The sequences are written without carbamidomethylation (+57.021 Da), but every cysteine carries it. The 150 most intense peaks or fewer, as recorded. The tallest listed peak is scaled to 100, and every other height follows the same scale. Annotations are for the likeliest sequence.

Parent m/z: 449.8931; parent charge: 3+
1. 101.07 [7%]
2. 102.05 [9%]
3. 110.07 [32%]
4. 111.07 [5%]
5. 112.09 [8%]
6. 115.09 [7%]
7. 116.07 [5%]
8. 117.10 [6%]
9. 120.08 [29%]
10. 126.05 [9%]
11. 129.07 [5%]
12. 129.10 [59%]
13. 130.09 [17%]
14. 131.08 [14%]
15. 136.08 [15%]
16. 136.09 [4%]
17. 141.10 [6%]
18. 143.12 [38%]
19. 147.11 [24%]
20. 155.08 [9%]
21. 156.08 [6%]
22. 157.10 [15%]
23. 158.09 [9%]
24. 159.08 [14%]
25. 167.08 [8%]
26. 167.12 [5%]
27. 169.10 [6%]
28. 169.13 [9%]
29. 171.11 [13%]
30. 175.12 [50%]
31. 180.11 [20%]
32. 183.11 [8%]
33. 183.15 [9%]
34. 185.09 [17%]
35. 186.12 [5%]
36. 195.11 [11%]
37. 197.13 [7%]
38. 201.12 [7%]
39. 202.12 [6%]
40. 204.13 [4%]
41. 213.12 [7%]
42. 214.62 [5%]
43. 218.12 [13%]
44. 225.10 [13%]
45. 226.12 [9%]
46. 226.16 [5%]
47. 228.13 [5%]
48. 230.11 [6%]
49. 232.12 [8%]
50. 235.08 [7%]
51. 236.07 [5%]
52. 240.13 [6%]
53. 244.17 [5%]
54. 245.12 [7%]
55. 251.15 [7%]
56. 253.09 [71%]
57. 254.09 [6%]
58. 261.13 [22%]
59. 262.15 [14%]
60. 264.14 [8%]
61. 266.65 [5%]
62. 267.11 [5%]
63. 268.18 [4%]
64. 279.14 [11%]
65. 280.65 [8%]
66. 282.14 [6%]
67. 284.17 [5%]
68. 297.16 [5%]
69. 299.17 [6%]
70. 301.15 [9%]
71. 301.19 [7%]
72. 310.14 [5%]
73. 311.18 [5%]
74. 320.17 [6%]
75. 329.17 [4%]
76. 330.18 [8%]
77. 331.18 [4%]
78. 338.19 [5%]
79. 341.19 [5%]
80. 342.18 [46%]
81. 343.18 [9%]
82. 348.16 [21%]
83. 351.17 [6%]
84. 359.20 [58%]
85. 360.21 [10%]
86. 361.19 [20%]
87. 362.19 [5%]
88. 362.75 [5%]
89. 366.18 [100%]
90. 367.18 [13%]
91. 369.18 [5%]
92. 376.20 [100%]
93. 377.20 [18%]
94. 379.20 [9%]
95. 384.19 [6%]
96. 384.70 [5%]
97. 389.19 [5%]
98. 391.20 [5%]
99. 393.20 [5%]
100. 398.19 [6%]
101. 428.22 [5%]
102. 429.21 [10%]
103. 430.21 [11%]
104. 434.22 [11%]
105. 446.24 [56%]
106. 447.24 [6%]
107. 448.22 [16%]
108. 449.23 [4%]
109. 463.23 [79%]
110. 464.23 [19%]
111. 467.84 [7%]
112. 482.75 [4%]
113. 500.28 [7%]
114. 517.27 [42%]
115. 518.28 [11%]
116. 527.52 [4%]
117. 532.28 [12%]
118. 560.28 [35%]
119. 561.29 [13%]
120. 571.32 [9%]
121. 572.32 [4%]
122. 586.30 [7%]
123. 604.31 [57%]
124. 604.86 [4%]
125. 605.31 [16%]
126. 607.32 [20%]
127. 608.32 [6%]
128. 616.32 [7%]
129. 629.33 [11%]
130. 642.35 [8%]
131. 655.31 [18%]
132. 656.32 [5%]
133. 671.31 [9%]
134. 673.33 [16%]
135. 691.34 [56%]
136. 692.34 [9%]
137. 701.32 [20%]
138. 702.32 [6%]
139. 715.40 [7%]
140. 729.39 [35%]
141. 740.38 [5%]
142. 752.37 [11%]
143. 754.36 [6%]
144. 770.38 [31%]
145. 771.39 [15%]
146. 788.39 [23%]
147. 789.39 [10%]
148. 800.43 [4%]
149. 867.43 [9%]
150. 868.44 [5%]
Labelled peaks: 110.07 (Imm-H), 111.07 (Imm-H 13C), 112.09 (Imm-R-NH3), 131.08 (internal-SA-CO), 157.10 (internal-PS-CO), 158.09 (y1-NH3), 159.08 (internal-SA), 167.08 (internal-PS-H2O), 167.12 (internal-PP-CO), 175.12 (y1), 180.11 (y3²⁺), 185.09 (internal-PS), 195.11 (internal-PP), 214.62 (y4-H2O²⁺), 225.10 (a2), 232.12 (b4²⁺), 235.08 (b2-H2O), 245.12 (y2-NH3), 251.15 (internal-HL), 253.09 (b2), 254.09 (b2 13C), 262.15 (y2), 264.14 (internal-PPS-H2O), 280.65 (b5²⁺), 282.14 (internal-PPS), 329.17 (b6²⁺), 341.19 (y3-H2O), 342.18 (y3-NH3), 343.18 (y3-NH3 13C), 348.16 (b3-H2O), 359.20 (y3), 360.21 (y3 13C), 366.18 (b3), 367.18 (b3 13C), 369.18 (internal-PPSS), 379.20 (internal-PPPS), 428.22 (y4-H2O), 429.21 (y4-NH3), 434.22 (y9-H2O²⁺), 446.24 (y4), 447.24 (y4 13C), 463.23 (b4), 464.23 (b4 13C), 517.27 (y5), 518.28 (y5 13C), 560.28 (b5), 561.29 (b5 13C), 586.30 (y6-H2O), 604.31 (y6), 605.31 (y6 13C), 673.33 (y7-H2O), 691.34 (y7), 692.34 (y7 13C), 770.38 (y8-H2O), 771.39 (y8-H2O 13C), 788.39 (y8), 789.39 (y8 13C), 867.43 (y9-H2O), 868.44 (y9-H2O 13C)
First choice: DHLPPPSSASPSR 99%
Modified residues: none
Bond coverage: 11 of 12
Order not shown by the fragments: D1-H2

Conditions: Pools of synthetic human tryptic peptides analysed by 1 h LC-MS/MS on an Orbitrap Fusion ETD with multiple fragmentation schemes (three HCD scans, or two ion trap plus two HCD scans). Experimental condition: run type: standard. Precursors were fragmented using HCD. Source: synthetic peptides.